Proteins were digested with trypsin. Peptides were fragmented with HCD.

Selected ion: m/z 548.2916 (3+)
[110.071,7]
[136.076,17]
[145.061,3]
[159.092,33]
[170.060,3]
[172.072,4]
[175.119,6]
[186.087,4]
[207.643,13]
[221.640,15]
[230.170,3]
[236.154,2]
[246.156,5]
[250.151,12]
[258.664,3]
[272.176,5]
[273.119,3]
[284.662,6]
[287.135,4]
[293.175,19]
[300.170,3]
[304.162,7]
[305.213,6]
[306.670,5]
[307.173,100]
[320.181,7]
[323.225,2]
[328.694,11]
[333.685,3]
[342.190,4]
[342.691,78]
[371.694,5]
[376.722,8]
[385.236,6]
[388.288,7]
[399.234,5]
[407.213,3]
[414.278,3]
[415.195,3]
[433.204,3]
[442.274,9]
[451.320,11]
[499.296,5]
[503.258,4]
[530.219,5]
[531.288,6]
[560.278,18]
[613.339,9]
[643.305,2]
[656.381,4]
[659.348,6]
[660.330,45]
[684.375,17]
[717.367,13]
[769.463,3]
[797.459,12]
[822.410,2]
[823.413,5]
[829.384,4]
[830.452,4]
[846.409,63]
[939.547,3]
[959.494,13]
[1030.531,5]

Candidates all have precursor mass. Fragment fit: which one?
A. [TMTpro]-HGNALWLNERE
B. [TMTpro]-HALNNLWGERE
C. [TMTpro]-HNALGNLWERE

Answer A: [TMTpro]-HGNALWLNERE. Compare the matched b and y ions: 16 for A, 4 for B and 7 for C.

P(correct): 0.99
Peak annotations: y2 +RE at 304.162 | y3 +E at 433.204 | y5 +LN at 660.330 | y6 +W at 846.409 | y7 +L at 959.494 | y8 +A at 1030.531 | b1 +[TMTpro]-H at 442.274 | b1++ at 221.640 | b2 +G at 499.296 | b2++ at 250.151 | b3 +N at 613.339 | b3++ at 307.173 | b4 +A at 684.375 | b4++ at 342.691 | b5 +L at 797.459 | b5++ at 399.234 | y2-NH3 at 287.135 | y3-H2O at 415.195 | y4-NH3 at 530.219 | y5-NH3 at 643.305 | y6-NH3 at 829.384 | b4-H2O++ at 333.685 | a1 at 414.278 | a4 at 656.381 | a5 at 769.463 | int. GN at 172.072 | int. NA at 186.087 | int. LW-CO at 272.176 | int. LW at 300.170 | H immonium at 110.071 | W immonium at 159.092 | intact tag at 305.213